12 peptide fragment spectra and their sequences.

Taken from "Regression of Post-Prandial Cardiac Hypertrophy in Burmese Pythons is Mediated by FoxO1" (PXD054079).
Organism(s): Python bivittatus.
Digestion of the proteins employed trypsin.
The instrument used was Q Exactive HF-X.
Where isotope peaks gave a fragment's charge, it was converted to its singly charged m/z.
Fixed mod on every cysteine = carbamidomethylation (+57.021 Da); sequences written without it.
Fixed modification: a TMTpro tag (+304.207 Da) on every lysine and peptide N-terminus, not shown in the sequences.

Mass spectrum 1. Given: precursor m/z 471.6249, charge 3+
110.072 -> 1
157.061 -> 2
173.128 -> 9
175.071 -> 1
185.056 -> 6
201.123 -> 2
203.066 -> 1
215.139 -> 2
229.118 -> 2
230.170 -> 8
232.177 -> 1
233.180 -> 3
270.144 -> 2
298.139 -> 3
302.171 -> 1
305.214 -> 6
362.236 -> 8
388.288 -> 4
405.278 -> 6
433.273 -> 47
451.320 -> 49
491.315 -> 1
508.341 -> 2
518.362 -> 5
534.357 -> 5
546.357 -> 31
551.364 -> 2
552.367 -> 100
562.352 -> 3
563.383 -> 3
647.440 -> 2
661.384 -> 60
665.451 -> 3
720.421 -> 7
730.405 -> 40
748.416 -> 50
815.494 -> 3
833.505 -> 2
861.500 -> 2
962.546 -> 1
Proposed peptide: GALDSITK (confidence 0.99)
Fragment matches:
173.128  int. SI-28
175.071  int. DS-28
185.056  int. DS-18
201.123  int. SI
203.066  int. DS
215.139  int. IT
229.118  int. LD
302.171  int. SIT
305.214  whole tag
362.236  b1
405.278  a2
433.273  b2
451.320  y1
518.362  a3
534.357  y2-18
546.357  b3
552.367  y2
647.440  y3-18
661.384  b4
665.451  y3
720.421  a5
730.405  b5-18
748.416  b5
833.505  a6
861.500  b6
962.546  b7

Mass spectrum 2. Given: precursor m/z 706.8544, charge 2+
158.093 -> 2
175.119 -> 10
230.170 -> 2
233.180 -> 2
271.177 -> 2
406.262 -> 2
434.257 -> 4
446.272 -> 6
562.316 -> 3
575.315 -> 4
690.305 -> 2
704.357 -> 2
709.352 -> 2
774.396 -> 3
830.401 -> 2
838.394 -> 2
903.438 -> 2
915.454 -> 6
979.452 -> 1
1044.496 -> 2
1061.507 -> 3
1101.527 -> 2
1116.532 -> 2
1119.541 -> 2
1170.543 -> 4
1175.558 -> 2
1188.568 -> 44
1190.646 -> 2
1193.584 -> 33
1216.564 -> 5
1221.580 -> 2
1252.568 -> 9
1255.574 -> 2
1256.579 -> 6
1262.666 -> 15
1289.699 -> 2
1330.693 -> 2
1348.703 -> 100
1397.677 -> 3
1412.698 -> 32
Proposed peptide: EGAM(ox)EESAIR (confidence 0.90)
Fragment matches:
158.093  y1-17
175.119  y1
271.177  y2-17
406.262  a1
434.257  b1
446.272  y4
562.316  b3
575.315  y5
704.357  y6
709.352  b4
774.396  b5-64
838.394  b5
903.438  b6-64
915.454  y9-64
979.452  y9
1061.507  b8-64
1412.698  p

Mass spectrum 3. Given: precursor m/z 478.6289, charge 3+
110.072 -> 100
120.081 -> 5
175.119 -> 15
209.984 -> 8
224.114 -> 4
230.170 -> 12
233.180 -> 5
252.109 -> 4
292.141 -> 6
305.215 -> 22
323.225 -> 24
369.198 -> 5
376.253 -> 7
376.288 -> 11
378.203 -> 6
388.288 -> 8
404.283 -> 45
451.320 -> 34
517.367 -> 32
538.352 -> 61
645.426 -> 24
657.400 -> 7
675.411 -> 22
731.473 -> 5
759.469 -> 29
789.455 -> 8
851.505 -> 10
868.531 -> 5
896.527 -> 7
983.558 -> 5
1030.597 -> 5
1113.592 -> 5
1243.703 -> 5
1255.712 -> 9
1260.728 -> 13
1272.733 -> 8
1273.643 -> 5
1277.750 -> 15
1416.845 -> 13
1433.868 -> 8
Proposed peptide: VIQNHSK (confidence 0.99)
Fragment matches:
110.072  immonium H
224.114  int. NH-28
252.109  int. NH
305.215  whole tag
376.288  a1
404.283  b1
451.320  y1
517.367  b2
538.352  y2
645.426  b3
657.400  y3-18
675.411  y3
731.473  a4
759.469  b4
789.455  y4
868.531  a5
896.527  b5
983.558  b6
1030.597  y6
1433.868  p

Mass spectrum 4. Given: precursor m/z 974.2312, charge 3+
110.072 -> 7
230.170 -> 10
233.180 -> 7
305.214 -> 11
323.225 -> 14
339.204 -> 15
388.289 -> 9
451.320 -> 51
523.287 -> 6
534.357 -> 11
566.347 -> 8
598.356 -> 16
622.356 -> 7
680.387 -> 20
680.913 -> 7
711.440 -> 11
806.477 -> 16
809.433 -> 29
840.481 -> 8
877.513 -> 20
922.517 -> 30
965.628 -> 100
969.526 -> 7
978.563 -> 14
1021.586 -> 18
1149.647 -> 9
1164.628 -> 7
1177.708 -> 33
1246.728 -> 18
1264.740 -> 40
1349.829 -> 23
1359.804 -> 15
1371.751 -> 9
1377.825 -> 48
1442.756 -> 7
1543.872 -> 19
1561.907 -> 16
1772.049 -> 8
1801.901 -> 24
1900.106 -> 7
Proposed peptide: KLDPDSIPSPIQVIENDK (confidence 0.99)
Fragment matches:
305.214  whole tag
339.204  int. PIQ
451.320  y1
523.287  int. PSPIQ
566.347  y2
622.356  int. PSPIQV
680.387  y3
809.433  y4
922.517  y5
965.628  b3
969.526  y15-18^2
1021.586  y6
1149.647  y7
1177.708  b5
1246.728  b6-18
1264.740  b6
1349.829  a7
1377.825  b7
1543.872  y11
1561.907  b9
1772.049  b11
1900.106  b12

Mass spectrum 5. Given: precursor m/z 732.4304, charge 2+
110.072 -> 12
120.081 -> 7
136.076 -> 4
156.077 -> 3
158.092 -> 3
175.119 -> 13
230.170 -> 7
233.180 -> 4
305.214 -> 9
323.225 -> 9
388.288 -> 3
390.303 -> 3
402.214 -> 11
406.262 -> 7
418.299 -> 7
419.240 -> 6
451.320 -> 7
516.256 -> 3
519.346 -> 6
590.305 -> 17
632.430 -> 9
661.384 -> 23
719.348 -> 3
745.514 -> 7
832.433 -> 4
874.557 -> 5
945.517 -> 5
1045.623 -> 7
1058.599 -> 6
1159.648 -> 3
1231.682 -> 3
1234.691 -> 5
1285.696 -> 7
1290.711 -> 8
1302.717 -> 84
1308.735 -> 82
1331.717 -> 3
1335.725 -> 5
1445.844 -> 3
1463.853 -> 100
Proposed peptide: TLLLEGNPFR (confidence 0.99)
Fragment matches:
120.081  immonium F
158.092  y1-17
175.119  y1
305.214  whole tag
402.214  y3-17
406.262  b1
419.240  y3
516.256  y4-17
519.346  b2
590.305  y5
632.430  b3
719.348  y6
745.514  b4
832.433  y7
874.557  b5
945.517  y8
1045.623  b7
1058.599  y9
1463.853  p

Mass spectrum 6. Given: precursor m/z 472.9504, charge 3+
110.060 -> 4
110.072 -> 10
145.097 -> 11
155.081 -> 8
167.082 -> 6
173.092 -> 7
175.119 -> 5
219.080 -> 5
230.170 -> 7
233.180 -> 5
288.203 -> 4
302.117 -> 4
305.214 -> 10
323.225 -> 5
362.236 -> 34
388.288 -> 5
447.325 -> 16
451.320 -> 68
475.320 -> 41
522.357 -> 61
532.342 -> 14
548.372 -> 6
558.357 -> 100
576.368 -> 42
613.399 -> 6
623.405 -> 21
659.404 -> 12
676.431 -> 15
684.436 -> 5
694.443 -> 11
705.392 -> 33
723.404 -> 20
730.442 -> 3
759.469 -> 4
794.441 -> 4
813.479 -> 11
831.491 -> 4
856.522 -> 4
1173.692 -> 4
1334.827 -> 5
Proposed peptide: GITM(ox)ATAK (confidence 0.99)
Fragment matches:
145.097  int. AT-28
155.081  int. AT-18
173.092  int. AT
219.080  int. M(ox)A
305.214  whole tag
362.236  b1
447.325  a2
451.320  y1
475.320  b2
522.357  y2
548.372  a3
558.357  b3-18
576.368  b3
623.405  y3
659.404  b4-64
676.431  y4-18
694.443  y4
705.392  b4-18
723.404  b4
730.442  b5-64
794.441  b5
831.491  b6-64

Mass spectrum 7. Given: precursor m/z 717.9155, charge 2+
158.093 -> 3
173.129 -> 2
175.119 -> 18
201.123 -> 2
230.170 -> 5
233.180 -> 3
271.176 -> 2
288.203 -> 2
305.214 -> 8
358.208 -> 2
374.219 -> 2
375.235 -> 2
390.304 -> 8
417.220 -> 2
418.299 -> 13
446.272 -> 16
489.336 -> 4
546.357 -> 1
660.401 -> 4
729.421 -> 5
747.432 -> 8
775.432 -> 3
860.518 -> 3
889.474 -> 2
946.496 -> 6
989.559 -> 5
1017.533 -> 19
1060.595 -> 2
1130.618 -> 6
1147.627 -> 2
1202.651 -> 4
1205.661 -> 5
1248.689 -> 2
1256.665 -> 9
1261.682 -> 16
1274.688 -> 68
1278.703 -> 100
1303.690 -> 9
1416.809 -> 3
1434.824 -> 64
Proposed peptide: IAGNSIEASIR (confidence 0.99)
Fragment matches:
158.093  y1-17
175.119  y1
271.176  y2-17
288.203  y2
305.214  whole tag
358.208  y3-17
375.235  y3
390.304  a1
418.299  b1
446.272  y4
489.336  b2
546.357  b3
660.401  b4
729.421  b5-18
747.432  b5
775.432  y7
860.518  b6
889.474  y8
946.496  y9
989.559  b7
1017.533  y10
1060.595  b8
1147.627  b9
1434.824  p

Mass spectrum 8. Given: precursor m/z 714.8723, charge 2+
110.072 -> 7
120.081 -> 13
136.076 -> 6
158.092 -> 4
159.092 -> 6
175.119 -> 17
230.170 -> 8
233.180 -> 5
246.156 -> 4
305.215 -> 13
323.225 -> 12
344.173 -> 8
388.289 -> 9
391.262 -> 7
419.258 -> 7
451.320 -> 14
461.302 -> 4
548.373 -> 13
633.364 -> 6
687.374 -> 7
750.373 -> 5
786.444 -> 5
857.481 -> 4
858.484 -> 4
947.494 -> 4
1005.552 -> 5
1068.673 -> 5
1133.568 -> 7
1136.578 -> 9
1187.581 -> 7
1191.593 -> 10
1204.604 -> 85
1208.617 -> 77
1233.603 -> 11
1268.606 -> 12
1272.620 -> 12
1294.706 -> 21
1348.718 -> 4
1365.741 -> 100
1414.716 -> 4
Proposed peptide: NAM(ox)NVAFWR (confidence 0.90)
Fragment matches:
120.081  immonium F
158.092  y1-17
159.092  immonium W
175.119  y1
305.215  whole tag
344.173  y2-17
391.262  a1
419.258  b1
687.374  b4-64
786.444  b5-64
857.481  b6-64
858.484  b6-64 iso1

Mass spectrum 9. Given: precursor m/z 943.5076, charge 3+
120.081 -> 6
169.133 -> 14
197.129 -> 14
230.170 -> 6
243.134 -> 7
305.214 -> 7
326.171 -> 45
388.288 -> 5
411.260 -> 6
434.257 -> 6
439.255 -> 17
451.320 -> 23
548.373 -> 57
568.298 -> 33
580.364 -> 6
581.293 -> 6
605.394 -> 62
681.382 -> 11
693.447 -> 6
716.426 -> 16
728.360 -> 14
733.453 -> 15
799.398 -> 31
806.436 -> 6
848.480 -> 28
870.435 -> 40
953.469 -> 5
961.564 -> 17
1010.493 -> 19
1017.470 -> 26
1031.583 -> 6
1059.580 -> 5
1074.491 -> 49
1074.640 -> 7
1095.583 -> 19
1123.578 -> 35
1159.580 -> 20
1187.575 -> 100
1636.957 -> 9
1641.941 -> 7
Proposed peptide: EM(ox)FAAM(ox)GIPVEIEILDQGPK (confidence 0.99)
Fragment matches:
120.081  immonium F
169.133  int. PV-28
197.129  int. PV
243.134  int. EI
305.214  whole tag
326.171  int. PVE
434.257  b1
439.255  int. IPVE
451.320  y1
548.373  y2
568.298  int. PVEIE
581.293  b2
605.394  y3
681.382  int. PVEIEI
716.426  y4-17
728.360  b3
733.453  y4
799.398  b4
806.436  b5-64
848.480  y5
870.435  b5
953.469  b6-64
961.564  y6
1010.493  b7-64
1017.470  b6
1074.491  b7
1074.640  y7
1123.578  b8-64
1159.580  a8
1187.575  b8
1641.941  y12

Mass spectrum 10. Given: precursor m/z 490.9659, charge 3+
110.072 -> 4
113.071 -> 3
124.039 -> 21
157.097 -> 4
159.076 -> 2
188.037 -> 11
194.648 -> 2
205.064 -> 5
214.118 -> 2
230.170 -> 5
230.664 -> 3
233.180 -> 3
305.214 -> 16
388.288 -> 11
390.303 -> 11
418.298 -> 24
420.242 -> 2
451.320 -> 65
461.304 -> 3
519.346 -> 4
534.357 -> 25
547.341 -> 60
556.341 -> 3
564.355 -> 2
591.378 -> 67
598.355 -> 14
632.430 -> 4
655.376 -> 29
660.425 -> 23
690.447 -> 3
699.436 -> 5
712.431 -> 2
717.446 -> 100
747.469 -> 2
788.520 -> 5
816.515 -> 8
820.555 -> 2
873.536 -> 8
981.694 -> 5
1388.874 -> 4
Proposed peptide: IELGVGM(ox)K (confidence 0.99)
Fragment matches:
157.097  int. GV
205.064  int. GM(ox)
214.118  int. GVG
305.214  whole tag
390.303  a1
418.298  b1
451.320  y1
519.346  a2
534.357  y2-64
547.341  b2
591.378  y3-64
598.355  y2
632.430  a3
655.376  y3
660.425  b3
690.447  y4-64
699.436  b4-18
717.446  b4
747.469  y5-64
788.520  a5
816.515  b5
873.536  b6

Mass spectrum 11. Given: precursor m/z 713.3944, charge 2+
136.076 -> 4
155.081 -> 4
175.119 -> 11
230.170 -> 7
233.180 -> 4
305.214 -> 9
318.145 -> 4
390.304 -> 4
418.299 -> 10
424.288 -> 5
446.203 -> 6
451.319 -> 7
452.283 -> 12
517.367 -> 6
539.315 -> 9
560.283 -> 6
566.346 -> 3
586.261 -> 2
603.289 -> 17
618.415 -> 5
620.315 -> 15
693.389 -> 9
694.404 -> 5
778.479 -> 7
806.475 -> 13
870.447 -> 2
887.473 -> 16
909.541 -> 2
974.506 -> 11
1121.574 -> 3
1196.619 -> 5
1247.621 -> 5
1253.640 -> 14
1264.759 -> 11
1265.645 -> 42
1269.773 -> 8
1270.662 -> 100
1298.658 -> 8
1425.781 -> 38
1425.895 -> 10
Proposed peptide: FSPGIPGYQR (confidence 0.99)
Fragment matches:
136.076  immonium Y
175.119  y1
305.214  whole tag
318.145  int. PGY
424.288  a1
446.203  int. PGYQ
452.283  b1
539.315  b2
603.289  y5-17
620.315  y5
693.389  b4
694.404  b4 iso1
778.479  a5
806.475  b5
870.447  y8-17
887.473  y8
974.506  y9
1425.781  p

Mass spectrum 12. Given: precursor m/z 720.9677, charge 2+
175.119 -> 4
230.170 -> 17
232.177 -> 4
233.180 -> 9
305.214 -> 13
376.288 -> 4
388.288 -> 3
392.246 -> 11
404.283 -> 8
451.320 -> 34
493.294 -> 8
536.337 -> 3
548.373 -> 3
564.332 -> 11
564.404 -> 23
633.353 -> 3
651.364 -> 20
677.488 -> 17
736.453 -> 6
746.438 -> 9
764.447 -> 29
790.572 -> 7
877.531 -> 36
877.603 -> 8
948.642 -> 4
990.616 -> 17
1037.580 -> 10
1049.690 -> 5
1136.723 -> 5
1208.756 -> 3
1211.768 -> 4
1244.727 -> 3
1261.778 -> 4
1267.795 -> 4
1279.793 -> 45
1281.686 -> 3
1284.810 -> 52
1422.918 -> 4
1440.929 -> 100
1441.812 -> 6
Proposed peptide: STASLLLK (confidence 0.99)
Fragment matches:
305.214  whole tag
392.246  b1
451.320  y1
493.294  b2
536.337  a3
564.332  b3
564.404  y2
633.353  b4-18
651.364  b4
677.488  y3
736.453  a5
746.438  b5-18
764.447  b5
790.572  y4
877.531  b6
877.603  y5
948.642  y6
990.616  b7
1049.690  y7
1440.929  p